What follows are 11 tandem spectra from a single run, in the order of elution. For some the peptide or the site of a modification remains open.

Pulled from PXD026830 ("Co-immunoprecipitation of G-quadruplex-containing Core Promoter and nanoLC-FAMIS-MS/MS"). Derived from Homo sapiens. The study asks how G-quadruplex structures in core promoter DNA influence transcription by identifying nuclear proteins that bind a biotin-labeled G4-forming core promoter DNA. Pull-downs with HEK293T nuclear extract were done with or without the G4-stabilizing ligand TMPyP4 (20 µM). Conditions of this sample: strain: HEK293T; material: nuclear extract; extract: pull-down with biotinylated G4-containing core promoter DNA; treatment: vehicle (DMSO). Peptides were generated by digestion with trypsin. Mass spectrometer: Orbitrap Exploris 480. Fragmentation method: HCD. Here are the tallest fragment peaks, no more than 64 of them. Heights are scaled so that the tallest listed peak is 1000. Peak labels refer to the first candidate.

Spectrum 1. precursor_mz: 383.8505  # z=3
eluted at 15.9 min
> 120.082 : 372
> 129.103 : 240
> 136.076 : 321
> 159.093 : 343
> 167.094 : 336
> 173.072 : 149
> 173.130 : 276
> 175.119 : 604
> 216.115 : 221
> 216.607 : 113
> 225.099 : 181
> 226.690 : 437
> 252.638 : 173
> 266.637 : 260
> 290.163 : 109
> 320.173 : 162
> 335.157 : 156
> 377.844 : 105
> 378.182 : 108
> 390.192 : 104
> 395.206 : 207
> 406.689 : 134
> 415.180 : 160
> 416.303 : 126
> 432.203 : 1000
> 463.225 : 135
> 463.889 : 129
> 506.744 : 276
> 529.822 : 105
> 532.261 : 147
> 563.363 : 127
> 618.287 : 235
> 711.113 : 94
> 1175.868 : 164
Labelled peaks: 175.119 = y(1), 432.203 = y(3), 216.607 = y(3)++, 618.287 = y(4), 406.689 = y(5)++, 463.225 = y(6)++, 506.744 = y(7)++, 225.099 = b(2), 532.261 = b(4), 266.637 = b(4)++, 415.180 = y(3)-NH3, 320.173 = b(3)-H2O, 377.844 = parent-H2O+++, 378.182 = parent-NH3+++, 395.206 = int. SIH(+57.02), 159.093 = imm. W
Likeliest peptide: HSIH(+57.02)WPC(+57.02)R [leaning]

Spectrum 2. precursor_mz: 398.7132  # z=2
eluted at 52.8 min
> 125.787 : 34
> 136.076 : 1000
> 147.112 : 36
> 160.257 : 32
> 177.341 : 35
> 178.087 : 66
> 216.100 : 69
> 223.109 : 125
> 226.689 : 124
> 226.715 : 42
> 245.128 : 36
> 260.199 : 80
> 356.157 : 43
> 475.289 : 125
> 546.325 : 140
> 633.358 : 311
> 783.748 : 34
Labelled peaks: 147.112 = y(1), 260.199 = y(2), 475.289 = y(4), 546.325 = y(5), 633.358 = y(6), 223.109 = a(2), 216.100 = int. SQ, 136.076 = imm. Y
Likeliest peptide: YSASQLK [confident]
Mods: none; Bonds covered: 5 of 6; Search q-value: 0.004; Peptide ends: one end was not made by the enzyme

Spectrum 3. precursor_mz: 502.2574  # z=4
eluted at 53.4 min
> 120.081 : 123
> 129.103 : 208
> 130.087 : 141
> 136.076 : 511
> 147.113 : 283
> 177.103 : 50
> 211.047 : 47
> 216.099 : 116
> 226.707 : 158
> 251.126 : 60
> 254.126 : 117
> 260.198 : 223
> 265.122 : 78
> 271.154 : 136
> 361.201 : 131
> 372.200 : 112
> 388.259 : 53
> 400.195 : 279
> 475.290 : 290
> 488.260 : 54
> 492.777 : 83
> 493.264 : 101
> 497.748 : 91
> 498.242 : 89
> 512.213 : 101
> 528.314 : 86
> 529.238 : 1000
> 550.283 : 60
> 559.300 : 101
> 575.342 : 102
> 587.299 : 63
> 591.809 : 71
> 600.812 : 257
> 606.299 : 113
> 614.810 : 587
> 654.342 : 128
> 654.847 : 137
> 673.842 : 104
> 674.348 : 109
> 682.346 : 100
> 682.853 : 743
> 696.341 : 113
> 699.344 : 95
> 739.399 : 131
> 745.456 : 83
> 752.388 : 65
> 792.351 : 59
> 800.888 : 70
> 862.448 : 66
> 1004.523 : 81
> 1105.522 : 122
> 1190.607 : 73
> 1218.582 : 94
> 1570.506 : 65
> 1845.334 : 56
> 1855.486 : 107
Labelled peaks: 147.113 = y(1), 260.198 = y(2), 388.259 = y(3), 475.290 = y(4), 654.342 = y(11)++, 682.853 = y(12)++, 739.399 = y(13)++, 493.264 = y(13)+++, 271.154 = b(2), 400.195 = b(3), 529.238 = b(4), 265.122 = b(4)++, 699.344 = b(6), 550.283 = b(9)++, 614.810 = b(10)++, 696.341 = b(11)++, 129.103 = y(1)-H2O, 130.087 = y(1)-NH3, 528.314 = y(5)-H2O, 673.842 = y(12)-H2O++, 674.348 = y(12)-NH3++, 254.126 = b(2)-NH3, 512.213 = b(4)-NH3, 606.299 = b(10)-NH3++, 800.888 = b(14)-H2O++, 372.200 = a(3), 216.099 = int. SQ, 361.201 = int. GFR, 120.081 = imm. F, 136.076 = imm. Y, 654.847 = y(11)++ iso1
Likeliest peptide: NREELGFRPEYS(-18.01)ASQLK [leaning] or NREELGFRPEYSAS(-18.01)QLK [doubtful]

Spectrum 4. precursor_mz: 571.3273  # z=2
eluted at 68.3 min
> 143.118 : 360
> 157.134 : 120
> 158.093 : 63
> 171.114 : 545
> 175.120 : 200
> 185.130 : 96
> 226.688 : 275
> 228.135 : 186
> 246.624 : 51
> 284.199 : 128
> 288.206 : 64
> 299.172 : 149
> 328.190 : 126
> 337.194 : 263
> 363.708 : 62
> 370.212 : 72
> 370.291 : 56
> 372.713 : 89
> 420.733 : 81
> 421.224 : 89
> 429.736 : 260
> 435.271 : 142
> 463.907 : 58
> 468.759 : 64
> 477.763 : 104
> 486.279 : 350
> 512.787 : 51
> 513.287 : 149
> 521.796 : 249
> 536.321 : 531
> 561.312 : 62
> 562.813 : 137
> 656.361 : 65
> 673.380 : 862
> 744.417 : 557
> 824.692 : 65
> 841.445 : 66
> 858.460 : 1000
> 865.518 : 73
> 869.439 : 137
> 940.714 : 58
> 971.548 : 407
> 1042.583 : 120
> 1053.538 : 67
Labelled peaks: 175.120 = y(1), 288.206 = y(2), 435.271 = y(3), 536.321 = y(4), 673.380 = y(5), 337.194 = y(5)++, 744.417 = y(6), 372.713 = y(6)++, 858.460 = y(7), 429.736 = y(7)++, 971.548 = y(8), 486.279 = y(8)++, 1042.583 = y(9), 521.796 = y(9)++, 171.114 = b(2), 284.199 = b(3), 158.093 = y(1)-NH3, 656.361 = y(5)-NH3, 328.190 = y(5)-H2O++, 363.708 = y(6)-H2O++, 420.733 = y(7)-H2O++, 421.224 = y(7)-NH3++, 477.763 = y(8)-NH3++, 512.787 = y(9)-H2O++, 513.287 = y(9)-NH3++, 143.118 = a(2), 562.813 = parent-NH3++, 157.134 = int. AL-CO, 185.130 = int. AL, 228.135 = int. LN, 299.172 = int. ALN, 370.212 = int. ALNA
Likeliest peptide: VALNAHTFLR [confident]
Mods: none; Bonds covered: 9 of 9; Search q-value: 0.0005; Peptide ends: one end was not made by the enzyme

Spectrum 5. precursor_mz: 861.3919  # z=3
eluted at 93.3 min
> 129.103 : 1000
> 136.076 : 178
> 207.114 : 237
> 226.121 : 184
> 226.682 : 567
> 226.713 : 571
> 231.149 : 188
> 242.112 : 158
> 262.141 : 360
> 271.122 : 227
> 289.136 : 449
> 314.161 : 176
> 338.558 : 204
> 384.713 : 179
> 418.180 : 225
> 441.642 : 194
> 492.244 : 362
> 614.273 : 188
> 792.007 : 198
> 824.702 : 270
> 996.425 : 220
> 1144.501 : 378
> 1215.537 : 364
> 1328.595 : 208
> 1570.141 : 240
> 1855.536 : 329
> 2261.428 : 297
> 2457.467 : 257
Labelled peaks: 262.141 = y(2), 492.244 = y(4), 1144.501 = y(9), 1215.537 = y(10), 289.136 = b(2), 418.180 = b(3), 129.103 = y(1)-H2O, 996.425 = y(8)-NH3, 271.122 = b(2)-H2O, 136.076 = imm. Y
Likeliest peptide: C(+57.02)KEYSDDKVQLAMQTYEMVDK with an M+1 precursor [fairly confident]
Mods: carbamidomethylation on C1; Bonds covered: 6 of 20; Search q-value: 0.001

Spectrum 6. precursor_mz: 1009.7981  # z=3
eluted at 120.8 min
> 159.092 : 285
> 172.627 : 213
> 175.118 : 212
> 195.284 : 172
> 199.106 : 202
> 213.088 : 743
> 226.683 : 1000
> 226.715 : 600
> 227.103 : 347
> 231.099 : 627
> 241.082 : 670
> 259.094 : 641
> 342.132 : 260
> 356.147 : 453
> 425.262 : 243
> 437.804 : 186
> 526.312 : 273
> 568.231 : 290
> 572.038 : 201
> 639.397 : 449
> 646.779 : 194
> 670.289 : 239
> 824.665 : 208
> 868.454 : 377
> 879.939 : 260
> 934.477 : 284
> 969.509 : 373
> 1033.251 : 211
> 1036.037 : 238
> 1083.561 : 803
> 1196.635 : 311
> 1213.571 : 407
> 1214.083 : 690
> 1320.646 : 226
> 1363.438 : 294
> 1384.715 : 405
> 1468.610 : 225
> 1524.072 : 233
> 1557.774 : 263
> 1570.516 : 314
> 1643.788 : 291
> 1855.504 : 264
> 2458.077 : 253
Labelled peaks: 175.118 = y(1), 425.262 = y(3), 526.312 = y(4), 639.397 = y(5), 868.454 = y(7), 969.509 = y(8), 1083.561 = y(9), 1196.635 = y(10), 1384.715 = y(12), 1643.788 = y(15), 1213.571 = y(21)++, 259.094 = b(2), 934.477 = y(17)-NH3++, 241.082 = b(2)-H2O, 231.099 = a(2), 199.106 = int. EP-CO, 213.088 = int. PD, 227.103 = int. EP, 342.132 = int. EPD, 356.147 = int. EEP, 159.092 = imm. W, 1214.083 = y(21)++ iso1
Likeliest peptide: EEEPDPEEWQLSGDSTLNTNDLTHLR with an M+2 precursor [fairly confident]
Mods: none; Bonds covered: 12 of 25; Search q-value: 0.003

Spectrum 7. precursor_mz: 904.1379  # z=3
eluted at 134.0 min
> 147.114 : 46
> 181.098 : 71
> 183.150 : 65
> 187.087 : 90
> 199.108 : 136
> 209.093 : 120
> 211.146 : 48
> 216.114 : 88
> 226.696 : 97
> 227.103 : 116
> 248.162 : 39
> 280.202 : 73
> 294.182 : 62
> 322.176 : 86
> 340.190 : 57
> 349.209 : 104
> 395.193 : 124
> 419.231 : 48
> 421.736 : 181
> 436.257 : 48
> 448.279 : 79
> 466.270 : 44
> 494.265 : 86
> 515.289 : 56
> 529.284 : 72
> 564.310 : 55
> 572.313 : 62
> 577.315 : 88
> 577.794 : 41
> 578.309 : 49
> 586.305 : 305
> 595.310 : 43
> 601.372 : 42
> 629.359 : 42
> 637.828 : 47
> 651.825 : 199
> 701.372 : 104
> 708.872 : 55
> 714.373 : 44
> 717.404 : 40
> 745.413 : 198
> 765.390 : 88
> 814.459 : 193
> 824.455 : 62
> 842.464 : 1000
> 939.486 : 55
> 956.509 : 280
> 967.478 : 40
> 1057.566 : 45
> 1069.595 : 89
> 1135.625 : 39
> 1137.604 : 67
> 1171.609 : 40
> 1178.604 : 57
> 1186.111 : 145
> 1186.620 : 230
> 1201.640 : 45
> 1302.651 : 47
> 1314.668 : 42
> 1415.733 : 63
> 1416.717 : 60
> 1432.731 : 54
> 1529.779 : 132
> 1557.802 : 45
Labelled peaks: 147.114 = y(1), 248.162 = y(2), 349.209 = y(3), 448.279 = y(4), 577.315 = y(5), 745.413 = y(7), 842.464 = y(8), 421.736 = y(8)++, 956.509 = y(9), 1069.595 = y(10), 1314.668 = y(12), 1137.604 = y(19)++, 1186.111 = y(20)++, 227.103 = b(2), 340.190 = b(3), 824.455 = y(8)-H2O, 939.486 = y(9)-NH3, 209.093 = b(2)-H2O, 322.176 = b(3)-H2O, 419.231 = b(4)-H2O, 629.359 = b(6)-H2O, 199.108 = a(2), 183.150 = int. PL-CO, 211.146 = int. PL, 395.193 = int. PPAE, 436.257 = int. PPIQ, 494.265 = int. PPAEV, 595.310 = int. PPAEVT, 1186.620 = y(20)++ iso1
Likeliest peptide: EPLPPIQQH(+57.02)IWNMLNPPAEVTTK [tentative] or EPLPPIQQHIWNM(+57.02)LNPPAEVTTK [doubtful]

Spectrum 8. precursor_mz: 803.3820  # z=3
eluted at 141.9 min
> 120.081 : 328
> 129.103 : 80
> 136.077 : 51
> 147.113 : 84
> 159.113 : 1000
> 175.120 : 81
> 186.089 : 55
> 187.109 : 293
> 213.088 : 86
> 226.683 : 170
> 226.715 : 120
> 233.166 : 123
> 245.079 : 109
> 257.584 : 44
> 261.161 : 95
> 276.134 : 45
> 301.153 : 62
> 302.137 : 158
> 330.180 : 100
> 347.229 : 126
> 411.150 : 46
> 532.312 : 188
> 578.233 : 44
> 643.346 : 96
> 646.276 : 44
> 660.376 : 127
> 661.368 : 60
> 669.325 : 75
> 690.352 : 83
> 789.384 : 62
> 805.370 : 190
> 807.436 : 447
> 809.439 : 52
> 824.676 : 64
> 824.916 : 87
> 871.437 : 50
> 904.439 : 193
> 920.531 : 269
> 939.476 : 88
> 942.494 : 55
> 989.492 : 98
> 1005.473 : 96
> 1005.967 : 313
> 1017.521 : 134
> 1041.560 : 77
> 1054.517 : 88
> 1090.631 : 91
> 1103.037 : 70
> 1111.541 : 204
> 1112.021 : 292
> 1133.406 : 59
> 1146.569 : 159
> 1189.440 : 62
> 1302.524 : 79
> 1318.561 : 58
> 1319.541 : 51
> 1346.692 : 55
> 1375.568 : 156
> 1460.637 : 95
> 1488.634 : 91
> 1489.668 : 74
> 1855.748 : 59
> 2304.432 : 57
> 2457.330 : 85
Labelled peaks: 147.113 = y(1), 347.229 = y(3), 532.312 = y(5), 660.376 = y(6), 807.436 = y(7), 920.531 = y(8), 1090.631 = y(10), 989.492 = y(18)++, 1111.541 = y(20)++, 187.109 = b(2), 302.137 = b(3), 1375.568 = b(13), 1488.634 = b(14), 129.103 = y(1)-H2O, 643.346 = y(6)-NH3, 1103.037 = y(20)-NH3++, 159.113 = a(2), 1460.637 = a(14), 186.089 = int. QG, 233.166 = int. IF-CO, 245.079 = int. DE, 261.161 = int. IF, 276.134 = int. FQ, 301.153 = int. TQA, 120.081 = imm. F
Likeliest peptide: SVDETTQAMAFDGIIFQGQSLK with a sodium ion in place of a proton (+21.982 Da) (unlocalised) [fairly confident]

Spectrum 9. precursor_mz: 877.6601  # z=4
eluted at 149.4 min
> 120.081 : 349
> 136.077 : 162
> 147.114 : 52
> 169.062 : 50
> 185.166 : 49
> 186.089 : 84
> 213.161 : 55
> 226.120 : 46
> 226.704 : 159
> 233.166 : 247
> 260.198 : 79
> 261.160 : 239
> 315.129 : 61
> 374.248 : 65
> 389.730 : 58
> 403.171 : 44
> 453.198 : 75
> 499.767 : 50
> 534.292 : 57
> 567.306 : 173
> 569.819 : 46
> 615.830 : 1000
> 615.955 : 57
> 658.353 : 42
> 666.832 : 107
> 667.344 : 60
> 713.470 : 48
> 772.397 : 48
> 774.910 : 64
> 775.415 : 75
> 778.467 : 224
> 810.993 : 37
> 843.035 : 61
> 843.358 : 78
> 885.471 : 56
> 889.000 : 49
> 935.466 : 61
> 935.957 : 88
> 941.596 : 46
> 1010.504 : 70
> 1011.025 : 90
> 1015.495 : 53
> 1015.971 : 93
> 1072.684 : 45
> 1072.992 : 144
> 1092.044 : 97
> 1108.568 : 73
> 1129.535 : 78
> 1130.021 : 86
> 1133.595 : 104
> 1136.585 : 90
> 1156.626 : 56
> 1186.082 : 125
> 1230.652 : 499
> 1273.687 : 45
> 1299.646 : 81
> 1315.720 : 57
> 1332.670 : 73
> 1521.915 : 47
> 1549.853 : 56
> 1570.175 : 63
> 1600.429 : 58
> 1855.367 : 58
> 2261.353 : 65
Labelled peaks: 147.114 = y(1), 260.198 = y(2), 713.470 = y(6), 774.910 = y(13)++, 1010.504 = y(17)++, 1092.044 = y(18)++, 186.089 = b(2), 315.129 = b(3), 169.062 = b(2)-NH3, 120.081 = imm. F, 136.077 = imm. Y, 775.415 = y(13)++ iso1
Likeliest peptide: GQEAGGFFEDASQYDENLSFQDMNLSRPLLK with an M+1 precursor [fairly confident]
Mods: none; Bonds covered: 8 of 30; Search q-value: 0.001

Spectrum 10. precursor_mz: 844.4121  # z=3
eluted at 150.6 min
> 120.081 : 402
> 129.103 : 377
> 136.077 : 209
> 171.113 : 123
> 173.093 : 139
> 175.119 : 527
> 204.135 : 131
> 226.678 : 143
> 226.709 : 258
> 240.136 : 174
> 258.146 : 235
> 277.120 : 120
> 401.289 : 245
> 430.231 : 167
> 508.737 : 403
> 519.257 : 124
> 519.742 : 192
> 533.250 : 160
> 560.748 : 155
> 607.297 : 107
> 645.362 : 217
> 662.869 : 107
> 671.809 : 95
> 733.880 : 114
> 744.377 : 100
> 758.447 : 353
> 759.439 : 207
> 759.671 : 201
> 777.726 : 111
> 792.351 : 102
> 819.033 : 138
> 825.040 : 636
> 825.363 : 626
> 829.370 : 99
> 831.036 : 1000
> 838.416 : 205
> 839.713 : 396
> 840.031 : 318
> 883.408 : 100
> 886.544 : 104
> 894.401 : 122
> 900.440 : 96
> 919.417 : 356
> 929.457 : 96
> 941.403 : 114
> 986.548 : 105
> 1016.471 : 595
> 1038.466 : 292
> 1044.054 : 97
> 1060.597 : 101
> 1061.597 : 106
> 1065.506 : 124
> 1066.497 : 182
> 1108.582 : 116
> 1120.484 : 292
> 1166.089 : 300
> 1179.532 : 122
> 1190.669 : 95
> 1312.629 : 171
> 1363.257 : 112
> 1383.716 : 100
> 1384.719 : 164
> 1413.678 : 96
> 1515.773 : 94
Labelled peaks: 204.135 = y(2), 430.231 = y(4), 919.417 = y(8), 1016.471 = y(9), 508.737 = y(9)++, 1179.532 = y(10), 171.113 = b(2), 258.146 = b(3), 883.408 = b(8), 1515.773 = b(13), 129.103 = y(1)-H2O, 240.136 = b(3)-H2O, 838.416 = parent-H2O+++, 120.081 = imm. F, 136.077 = imm. Y
Likeliest peptide: LGSLVDEFKELVYPPDYNPEGK and a sodium ion in place of a proton (+21.982 Da), position not fixed by the fragments [tentative]

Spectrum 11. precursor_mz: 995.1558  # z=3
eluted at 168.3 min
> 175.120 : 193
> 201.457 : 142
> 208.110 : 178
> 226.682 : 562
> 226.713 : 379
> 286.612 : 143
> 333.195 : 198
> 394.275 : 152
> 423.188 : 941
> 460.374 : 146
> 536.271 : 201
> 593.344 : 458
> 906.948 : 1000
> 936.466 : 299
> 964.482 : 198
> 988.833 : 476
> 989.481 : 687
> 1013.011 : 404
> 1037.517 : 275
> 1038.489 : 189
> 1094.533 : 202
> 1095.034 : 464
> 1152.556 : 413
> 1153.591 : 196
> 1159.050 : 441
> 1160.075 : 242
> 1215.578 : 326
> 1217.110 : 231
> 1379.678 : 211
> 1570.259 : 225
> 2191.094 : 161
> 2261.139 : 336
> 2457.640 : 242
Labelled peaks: 175.120 = y(1), 593.344 = y(5), 936.466 = y(8), 1037.517 = y(9), 1152.556 = y(10), 906.948 = y(15)++, 964.482 = y(16)++, 1013.011 = y(17)++, 1094.533 = y(18)++, 1159.050 = y(19)++, 1215.578 = y(20)++, 208.110 = b(2)-H2O, 423.188 = b(4)-NH3, 536.271 = b(5)-NH3, 988.833 = parent-H2O+++, 1095.034 = y(18)++ iso1
Likeliest peptide: QPVDLLEYPDYRDIIDTPMDFATVR with an M+1 precursor [fairly confident]
Mods: none; Bonds covered: 11 of 24; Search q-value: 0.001